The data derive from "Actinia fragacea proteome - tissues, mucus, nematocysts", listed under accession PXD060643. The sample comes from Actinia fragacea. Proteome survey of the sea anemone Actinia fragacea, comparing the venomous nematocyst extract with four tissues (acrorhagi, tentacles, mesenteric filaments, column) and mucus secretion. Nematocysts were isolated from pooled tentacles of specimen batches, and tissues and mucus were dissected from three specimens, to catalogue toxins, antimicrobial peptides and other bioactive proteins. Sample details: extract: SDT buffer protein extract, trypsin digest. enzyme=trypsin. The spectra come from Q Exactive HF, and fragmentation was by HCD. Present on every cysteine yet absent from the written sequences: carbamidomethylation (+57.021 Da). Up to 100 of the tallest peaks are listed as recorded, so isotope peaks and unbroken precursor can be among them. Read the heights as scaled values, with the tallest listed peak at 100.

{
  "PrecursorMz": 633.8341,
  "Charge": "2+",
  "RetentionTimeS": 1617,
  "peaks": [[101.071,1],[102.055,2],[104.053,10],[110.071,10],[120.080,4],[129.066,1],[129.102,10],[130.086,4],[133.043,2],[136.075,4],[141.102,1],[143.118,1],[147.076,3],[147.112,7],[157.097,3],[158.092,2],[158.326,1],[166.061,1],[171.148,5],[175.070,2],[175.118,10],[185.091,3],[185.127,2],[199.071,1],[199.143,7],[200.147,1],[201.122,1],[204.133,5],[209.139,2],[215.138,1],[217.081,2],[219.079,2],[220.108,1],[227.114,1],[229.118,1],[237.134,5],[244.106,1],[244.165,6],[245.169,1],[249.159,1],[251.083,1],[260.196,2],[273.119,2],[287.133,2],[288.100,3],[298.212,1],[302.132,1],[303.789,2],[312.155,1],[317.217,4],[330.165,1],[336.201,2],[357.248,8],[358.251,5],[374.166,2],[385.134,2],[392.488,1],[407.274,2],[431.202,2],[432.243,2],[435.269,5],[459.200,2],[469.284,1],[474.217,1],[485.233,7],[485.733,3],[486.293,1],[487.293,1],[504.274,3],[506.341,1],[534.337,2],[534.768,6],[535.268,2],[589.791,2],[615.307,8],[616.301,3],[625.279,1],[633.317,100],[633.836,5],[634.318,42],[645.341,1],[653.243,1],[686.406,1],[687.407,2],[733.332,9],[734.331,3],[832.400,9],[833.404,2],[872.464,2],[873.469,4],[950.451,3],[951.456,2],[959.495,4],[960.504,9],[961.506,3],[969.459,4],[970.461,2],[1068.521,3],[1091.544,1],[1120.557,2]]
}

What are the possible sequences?
1. VVVHVGEDDLGK (confidence 99%)

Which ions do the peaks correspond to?
E immonium 102.055
H immonium 110.071
y1-18 129.102
y1-17 130.086
y1 147.112
a2 171.148
b2 199.143
b2 M+1 200.147
y2 204.133
b3 298.212
y3 317.217
int VVH 336.201
a4 407.274
y4 432.243
b4 435.269
y9^2 485.233
y9^2 M+1 485.733
a5 506.341
b5 534.337
y10^2 534.768
y10^2 M+1 535.268
p^2 633.836
y7 733.332
y7 M+1 734.331
y8 832.400
y8 M+1 833.404
b9 950.451
b9 M+1 951.456
y9 969.459
y9 M+1 970.461
y10 1068.521
b11 1120.557

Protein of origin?
Superoxide dismutase [Cu-Zn] (LOC116305326, A0A6P8IYQ1, Actinia tenebrosa), residues 116 to 127.